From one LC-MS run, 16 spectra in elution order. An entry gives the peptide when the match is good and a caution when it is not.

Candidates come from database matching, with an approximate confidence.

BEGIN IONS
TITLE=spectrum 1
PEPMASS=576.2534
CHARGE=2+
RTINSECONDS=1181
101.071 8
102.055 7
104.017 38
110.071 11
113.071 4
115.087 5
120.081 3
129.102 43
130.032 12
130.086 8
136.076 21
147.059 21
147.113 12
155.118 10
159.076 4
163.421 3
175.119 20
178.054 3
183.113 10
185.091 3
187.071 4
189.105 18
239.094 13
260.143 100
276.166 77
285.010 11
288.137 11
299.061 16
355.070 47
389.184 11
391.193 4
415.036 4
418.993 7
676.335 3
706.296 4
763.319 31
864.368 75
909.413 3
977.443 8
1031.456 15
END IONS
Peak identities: y1 (175.119), y2 (276.166), y3 (391.193), y6 (706.296), y7 (763.319), y8 (864.368), y9 (977.443), b2 (288.137), b3 (389.184), a1 (147.059), a2 (260.143), int(TG) (159.076), int(GE) (187.071), imm. E (102.055)
Peptide call: C[+71.0371]LTGEGEDTR
Probability correct: 0.90
Measured neutral mass: 1150.492 Da

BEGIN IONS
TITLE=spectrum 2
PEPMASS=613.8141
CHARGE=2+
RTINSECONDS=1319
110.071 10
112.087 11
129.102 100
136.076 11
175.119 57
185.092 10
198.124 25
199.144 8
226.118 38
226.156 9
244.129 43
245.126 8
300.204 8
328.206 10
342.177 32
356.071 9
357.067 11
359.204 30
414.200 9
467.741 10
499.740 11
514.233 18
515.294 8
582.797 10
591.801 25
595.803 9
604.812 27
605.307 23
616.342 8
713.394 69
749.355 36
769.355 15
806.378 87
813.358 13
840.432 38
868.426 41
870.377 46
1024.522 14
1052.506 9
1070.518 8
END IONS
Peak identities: y1 (175.119), y3 (359.204), y5 (515.294), y6 (616.342), y7 (713.394), b4 (514.233), b7 (769.355), b8 (868.426), b10 (1052.506), y2-NH3 (245.126), y3-NH3 (342.177), a8 (840.432), a10 (1024.522), parent-H2O++ (604.812), parent-NH3++ (605.307), imm. R-NH3 (112.087)
Peptide call: (fo)-TNNRPTGVPSR
Probability correct: 0.80
Also possible: T(fo)NNRPTGVPSR 0.05
Measured neutral mass: 1225.614 Da

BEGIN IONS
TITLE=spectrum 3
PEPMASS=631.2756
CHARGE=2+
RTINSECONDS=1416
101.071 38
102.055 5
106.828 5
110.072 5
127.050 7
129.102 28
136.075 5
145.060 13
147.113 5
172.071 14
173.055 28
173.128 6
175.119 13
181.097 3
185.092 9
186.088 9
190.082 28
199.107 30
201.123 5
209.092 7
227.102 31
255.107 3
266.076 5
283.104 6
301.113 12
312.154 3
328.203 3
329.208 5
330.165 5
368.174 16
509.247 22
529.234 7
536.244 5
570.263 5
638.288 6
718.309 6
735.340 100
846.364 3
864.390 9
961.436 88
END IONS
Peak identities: y1 (175.119), y4 (509.247), y5 (638.288), y6 (735.340), y6++ (368.174), y7 (864.390), y8 (961.436), b2 (173.055), b3 (301.113), y6-NH3 (718.309), y9-H2O++ (536.244), b3-H2O (283.104), a2 (145.060), int(GN) (172.071), int(GQ) (186.088), int(PE-CO) (199.107), int(PE-H2O) (209.092), int(PE) (227.102), imm. Q (101.071), imm. E (102.055), imm. Y (136.075)
Peptide call: N(deam)GQPEPEGNYR
Probability correct: 0.95
Measured neutral mass: 1260.537 Da

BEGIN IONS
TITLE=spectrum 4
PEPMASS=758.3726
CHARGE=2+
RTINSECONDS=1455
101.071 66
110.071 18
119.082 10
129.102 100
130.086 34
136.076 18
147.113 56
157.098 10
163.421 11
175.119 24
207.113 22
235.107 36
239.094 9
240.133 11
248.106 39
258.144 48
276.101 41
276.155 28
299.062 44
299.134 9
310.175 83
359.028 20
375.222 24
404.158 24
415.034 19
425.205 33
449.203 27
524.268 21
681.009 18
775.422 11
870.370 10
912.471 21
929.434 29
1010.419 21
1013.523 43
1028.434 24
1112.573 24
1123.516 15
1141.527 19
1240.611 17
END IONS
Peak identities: y1 (147.113), y2 (276.155), y3 (375.222), y7 (775.422), y8 (912.471), y9 (1013.523), y10 (1112.573), b2 (276.101), b3 (404.158), b7 (870.370), b9 (1028.434), b10 (1141.527), b11 (1240.611), y1-H2O (129.102), y1-NH3 (130.086), y2-H2O (258.144), b9-H2O (1010.419), b10-H2O (1123.516), a2 (248.106), imm. Q (101.071), imm. H (110.071)
Peptide call: TC[+71.0371]QVTHEGTIVEK
Probability correct: 0.90
Measured neutral mass: 1514.731 Da

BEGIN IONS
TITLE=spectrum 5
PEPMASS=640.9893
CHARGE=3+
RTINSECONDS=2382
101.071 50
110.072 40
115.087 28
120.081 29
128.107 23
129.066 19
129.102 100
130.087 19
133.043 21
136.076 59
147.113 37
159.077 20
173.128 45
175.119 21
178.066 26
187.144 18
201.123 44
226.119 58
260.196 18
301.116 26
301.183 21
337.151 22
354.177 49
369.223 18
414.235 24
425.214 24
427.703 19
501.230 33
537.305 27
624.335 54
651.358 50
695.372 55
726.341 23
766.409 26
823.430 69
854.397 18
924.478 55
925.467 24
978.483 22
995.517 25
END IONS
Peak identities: y1 (147.113), y2 (260.196), y5 (537.305), y6 (624.335), y7 (695.372), y8 (766.409), y9 (823.430), y10 (924.478), y11 (995.517), b2 (201.123), b5 (501.230), b7 (726.341), b8 (854.397), y1-H2O (129.102), y1-NH3 (130.087), a2 (173.128), int(GA) (129.066), int(TG) (159.077), int(QP) (226.119), int(N(deam)GQ) (301.116), int(QPQ) (354.177), int(PQQA) (425.214), imm. Q (101.071), imm. Y (136.076)
Peptide call: VTN(deam)GQPQQAATGAASGGYIK picked at isotope +1
Probability correct: 0.85
Measured neutral mass: 1919.946 Da (M+1 peak)

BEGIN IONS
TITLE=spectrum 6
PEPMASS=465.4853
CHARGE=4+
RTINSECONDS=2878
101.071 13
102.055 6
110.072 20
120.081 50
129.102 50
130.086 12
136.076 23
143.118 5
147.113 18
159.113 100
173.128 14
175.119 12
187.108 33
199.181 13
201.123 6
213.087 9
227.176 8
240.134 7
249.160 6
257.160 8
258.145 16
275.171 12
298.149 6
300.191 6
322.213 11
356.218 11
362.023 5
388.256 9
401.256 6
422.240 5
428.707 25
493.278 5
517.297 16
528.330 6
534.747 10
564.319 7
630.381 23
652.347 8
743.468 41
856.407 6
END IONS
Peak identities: y1 (147.113), y2 (275.171), y3 (422.240), y4 (493.278), y5 (564.319), b5++ (298.149), b7 (856.407), b7++ (428.707), b9++ (534.747), y1-H2O (129.102), y1-NH3 (130.086), y2-H2O (257.160), y2-NH3 (258.145), imm. Q (101.071), imm. H (110.072), imm. F (120.081)
Peptide call: RLGH(ox)DFNPDVQAAFQK
Probability correct: 0.70
Measured neutral mass: 1857.912 Da

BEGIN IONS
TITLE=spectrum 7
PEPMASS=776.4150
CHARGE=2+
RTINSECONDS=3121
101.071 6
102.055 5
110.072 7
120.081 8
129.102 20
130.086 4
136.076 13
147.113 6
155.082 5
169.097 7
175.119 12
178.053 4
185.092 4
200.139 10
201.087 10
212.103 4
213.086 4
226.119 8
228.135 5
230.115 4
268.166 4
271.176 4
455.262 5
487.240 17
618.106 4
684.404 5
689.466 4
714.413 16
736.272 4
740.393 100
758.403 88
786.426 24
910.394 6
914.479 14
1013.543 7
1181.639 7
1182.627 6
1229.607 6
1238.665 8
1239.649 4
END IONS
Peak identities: y1 (175.119), y6 (786.426), y7 (914.479), y8 (1013.543), y10 (1181.639), y11 (1238.665), b2 (201.087), y3-H2O (487.240), imm. Q (101.071), imm. E (102.055)
Peptide call: AELGPAVQPLAW(ox)QR
Probability correct: 0.65
Measured neutral mass: 1550.815 Da

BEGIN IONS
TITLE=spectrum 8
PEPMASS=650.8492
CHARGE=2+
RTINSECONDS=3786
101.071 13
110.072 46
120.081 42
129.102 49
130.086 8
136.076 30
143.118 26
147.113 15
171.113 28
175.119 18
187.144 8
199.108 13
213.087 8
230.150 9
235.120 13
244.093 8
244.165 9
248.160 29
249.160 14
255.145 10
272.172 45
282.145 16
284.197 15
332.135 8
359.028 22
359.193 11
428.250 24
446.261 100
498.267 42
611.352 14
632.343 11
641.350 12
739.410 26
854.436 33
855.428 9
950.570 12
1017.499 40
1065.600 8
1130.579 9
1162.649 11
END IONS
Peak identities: y1 (175.119), y2 (272.172), y4 (498.267), y5 (611.352), y6 (739.410), y7 (854.436), y8 (1017.499), y9 (1130.579), b2 (171.113), b3 (284.197), y2-NH3 (255.145), a2 (143.118), imm. Q (101.071), imm. Y (136.076)
Peptide call: GLLYDQLPEPR
Probability correct: 0.99
Measured neutral mass: 1299.684 Da

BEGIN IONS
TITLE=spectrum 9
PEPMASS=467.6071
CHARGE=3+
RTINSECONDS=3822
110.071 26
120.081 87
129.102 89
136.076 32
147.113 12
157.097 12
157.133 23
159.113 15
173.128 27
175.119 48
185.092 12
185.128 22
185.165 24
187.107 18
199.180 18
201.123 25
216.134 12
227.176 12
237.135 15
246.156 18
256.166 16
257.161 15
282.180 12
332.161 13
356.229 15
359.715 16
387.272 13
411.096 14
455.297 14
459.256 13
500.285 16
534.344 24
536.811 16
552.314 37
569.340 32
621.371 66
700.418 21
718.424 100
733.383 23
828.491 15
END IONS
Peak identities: y1 (147.113), y6 (733.383), y8++ (459.256), b2 (187.107), y1-H2O (129.102), y3-NH3++ (201.123), b3-H2O (282.180), a2 (159.113)
Peptide call: VSILAAIDEASK(prop)K
Probability correct: 0.35
Measured neutral mass: 1399.799 Da

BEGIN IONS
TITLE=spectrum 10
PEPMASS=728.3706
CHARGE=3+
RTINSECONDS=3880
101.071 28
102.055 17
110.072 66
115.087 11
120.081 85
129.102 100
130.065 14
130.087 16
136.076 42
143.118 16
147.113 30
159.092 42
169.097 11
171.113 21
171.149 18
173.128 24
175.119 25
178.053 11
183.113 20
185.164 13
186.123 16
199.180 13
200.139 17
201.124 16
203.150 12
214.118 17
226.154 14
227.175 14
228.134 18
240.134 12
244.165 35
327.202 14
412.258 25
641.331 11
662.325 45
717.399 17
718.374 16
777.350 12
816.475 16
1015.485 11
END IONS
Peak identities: y1 (147.113), y2 (244.165), y4 (412.258), y7 (717.399), y8 (816.475), y1-H2O (129.102), y1-NH3 (130.087), y2-H2O (226.154), imm. E (102.055), imm. H (110.072), imm. F (120.081), imm. W (159.092)
Peptide call: GTAHPGEVTATSWAVSAFPAPK picked at isotope +1
Probability correct: 0.60
Measured neutral mass: 2182.090 Da (M+1 peak)

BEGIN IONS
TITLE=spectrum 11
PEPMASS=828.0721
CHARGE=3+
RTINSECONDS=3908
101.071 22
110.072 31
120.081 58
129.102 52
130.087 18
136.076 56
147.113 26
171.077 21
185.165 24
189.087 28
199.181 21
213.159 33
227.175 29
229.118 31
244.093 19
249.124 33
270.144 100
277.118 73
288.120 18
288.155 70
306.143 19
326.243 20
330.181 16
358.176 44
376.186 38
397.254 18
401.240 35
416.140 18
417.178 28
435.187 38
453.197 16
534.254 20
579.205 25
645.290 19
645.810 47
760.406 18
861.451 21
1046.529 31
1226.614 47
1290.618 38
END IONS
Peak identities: y1 (147.113), y3 (397.254), y6 (760.406), y7 (861.451), y9 (1046.529), y11 (1290.618), y11++ (645.810), b2 (189.087), b3 (288.155), b4 (401.240), y1-H2O (129.102), y1-NH3 (130.087), y11-CH4SO (1226.614), b2-H2O (171.077), b3-H2O (270.144), int(VL-CO) (185.165), int(LI-CO) (199.181), int(VL) (213.159), int(LI) (227.175), int(DQ) (244.093), int(FE-CO) (249.124), int(FE) (277.118), int(VLI) (326.243), int(GDQD) (416.140), int(VYGD) (435.187), imm. Q (101.071), imm. H (110.072), imm. F (120.081), imm. Y (136.076)
Peptide call: TSVLIVYGDQDPM(ox)GQTSFEHLK picked at isotope +1
Probability correct: 0.85
Measured neutral mass: 2481.194 Da (M+1 peak)

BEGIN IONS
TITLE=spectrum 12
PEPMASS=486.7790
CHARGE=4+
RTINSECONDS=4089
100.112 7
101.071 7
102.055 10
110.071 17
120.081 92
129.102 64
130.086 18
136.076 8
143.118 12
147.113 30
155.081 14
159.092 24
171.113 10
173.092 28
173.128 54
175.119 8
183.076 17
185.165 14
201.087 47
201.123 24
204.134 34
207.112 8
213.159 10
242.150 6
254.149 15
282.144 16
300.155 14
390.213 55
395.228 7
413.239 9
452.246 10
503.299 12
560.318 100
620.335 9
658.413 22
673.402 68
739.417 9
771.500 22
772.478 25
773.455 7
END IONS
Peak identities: y1 (147.113), y6 (739.417), y11++ (620.335), y1-H2O (129.102), y1-NH3 (130.086), imm. Q (101.071), imm. H (110.071), imm. F (120.081)
Peptide call: KVLQSFSDGLKHLDNLK picked at isotope +2
Probability correct: 0.60
Measured neutral mass: 1943.087 Da (M+2 peak)

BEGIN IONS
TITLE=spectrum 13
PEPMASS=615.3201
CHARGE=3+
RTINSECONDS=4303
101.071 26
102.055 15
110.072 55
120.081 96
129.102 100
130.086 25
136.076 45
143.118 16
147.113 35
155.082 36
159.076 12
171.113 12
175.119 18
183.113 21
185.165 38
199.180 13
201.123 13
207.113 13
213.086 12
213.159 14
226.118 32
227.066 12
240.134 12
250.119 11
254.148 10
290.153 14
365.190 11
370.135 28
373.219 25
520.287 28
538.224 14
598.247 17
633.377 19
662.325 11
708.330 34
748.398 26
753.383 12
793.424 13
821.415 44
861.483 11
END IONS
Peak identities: y1 (147.113), b5++ (290.153), y1-H2O (129.102), y1-NH3 (130.086), imm. Q (101.071), imm. H (110.072), imm. F (120.081)
Peptide call: RLGHDFNPNVQAAFQK picked at isotope +2
Probability correct: 0.45
Measured neutral mass: 1842.938 Da (M+2 peak)

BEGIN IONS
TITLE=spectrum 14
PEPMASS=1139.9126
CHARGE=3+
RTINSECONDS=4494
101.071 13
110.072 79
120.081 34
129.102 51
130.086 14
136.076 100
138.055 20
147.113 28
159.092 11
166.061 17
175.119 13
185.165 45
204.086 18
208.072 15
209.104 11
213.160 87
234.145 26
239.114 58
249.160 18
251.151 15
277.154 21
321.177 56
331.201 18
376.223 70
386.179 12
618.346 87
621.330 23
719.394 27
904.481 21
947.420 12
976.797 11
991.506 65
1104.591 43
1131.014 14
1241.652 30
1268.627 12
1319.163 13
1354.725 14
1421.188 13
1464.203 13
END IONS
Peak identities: y1 (147.113), y2 (234.145), y3 (321.177), y6 (618.346), y7 (719.394), y9 (904.481), y10 (991.506), y11 (1104.591), y12 (1241.652), y12++ (621.330), y13 (1354.725), y27++ (1464.203), b2 (213.160), b3 (376.223), y1-H2O (129.102), y1-NH3 (130.086), a2 (185.165), int(LY-CO) (249.160), int(LH) (251.151), int(LY) (277.154), imm. Q (101.071), imm. H (110.072), imm. F (120.081), imm. Y (136.076)
Peptide call: VLYLSGFTTKDEGIYAC[+71.0371]ELHLSGQTPSISSK picked at isotope +2
Probability correct: 0.90
Measured neutral mass: 3416.716 Da (M+2 peak)

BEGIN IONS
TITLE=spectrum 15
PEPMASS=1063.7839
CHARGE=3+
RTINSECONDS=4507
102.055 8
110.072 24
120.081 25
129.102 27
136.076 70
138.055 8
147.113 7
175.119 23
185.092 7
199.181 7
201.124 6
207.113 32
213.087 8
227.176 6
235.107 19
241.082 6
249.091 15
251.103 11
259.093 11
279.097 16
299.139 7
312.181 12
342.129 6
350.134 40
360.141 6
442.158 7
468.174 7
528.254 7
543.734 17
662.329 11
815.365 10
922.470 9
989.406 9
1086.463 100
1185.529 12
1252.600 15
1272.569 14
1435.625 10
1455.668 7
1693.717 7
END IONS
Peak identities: y1 (175.119), y2 (312.181), y4 (528.254), y7 (815.365), y8 (989.406), y9 (1086.463), y9++ (543.734), y10 (1185.529), y11 (1272.569), y12 (1435.625), y14 (1693.717), b2 (235.107), b3 (350.134), a2 (207.113), int(EE-H2O) (241.082), int(YS) (251.103), int(EE) (259.093), int(YD) (279.097), int(ETE-H2O) (342.129), int(ETE) (360.141), int(YDY) (442.158), imm. E (102.055), imm. H (110.072), imm. F (120.081), imm. Y (136.076)
Peptide call: AYDYYETEEFAIEEYSVPC[+71.0371]SAESEHR picked at isotope +1
Probability correct: 0.90
Measured neutral mass: 3188.330 Da (M+1 peak)

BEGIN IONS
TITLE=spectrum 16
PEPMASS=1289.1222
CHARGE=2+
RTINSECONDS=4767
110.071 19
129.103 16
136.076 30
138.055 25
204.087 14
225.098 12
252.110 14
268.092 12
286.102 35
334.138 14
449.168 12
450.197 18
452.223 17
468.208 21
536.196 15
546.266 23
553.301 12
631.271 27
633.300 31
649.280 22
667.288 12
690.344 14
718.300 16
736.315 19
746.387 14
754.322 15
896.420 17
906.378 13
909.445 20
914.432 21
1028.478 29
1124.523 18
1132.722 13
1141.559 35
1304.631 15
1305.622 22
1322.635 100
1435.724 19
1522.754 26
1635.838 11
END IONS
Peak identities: y4 (546.266), y5 (633.300), y6 (746.387), y7 (909.445), y9 (1124.523), y11 (1322.635), y12 (1435.724), y13 (1522.754), y14 (1635.838), b6 (667.288), b7 (754.322), y11-H2O (1304.631), y11-NH3 (1305.622), b3-H2O (286.102), b4-H2O (449.168), b5-H2O (536.196), b6-H2O (649.280), b7-H2O (736.315), int(SH) (225.098), int(HN) (252.110), int(LSHN) (452.223), int(PTSQYL) (690.344), imm. H (110.071), imm. Y (136.076)
Peptide call: DSTYSLSSTLSLPTSQYLSHNLY
Probability correct: 0.99
Measured neutral mass: 2576.230 Da

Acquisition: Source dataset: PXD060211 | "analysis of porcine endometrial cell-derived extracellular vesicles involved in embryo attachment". Sample source (organism): Sus scrofa domesticus. The study asks how hormone treatment of primary porcine endometrial cells changes the protein cargo of their secreted extracellular vesicles and their effect on embryo attachment. Vesicles from untreated cells and from cells treated with diestrus-like estradiol plus progesterone were compared by proteomics, with three biological replicates per group. Recorded for this sample: strain: primary endometrial cells; material: extracellular vesicles from cell culture medium; medium: DMEM without fetal bovine serum. The protease used was trypsin. Instrument of acquisition: Q Exactive.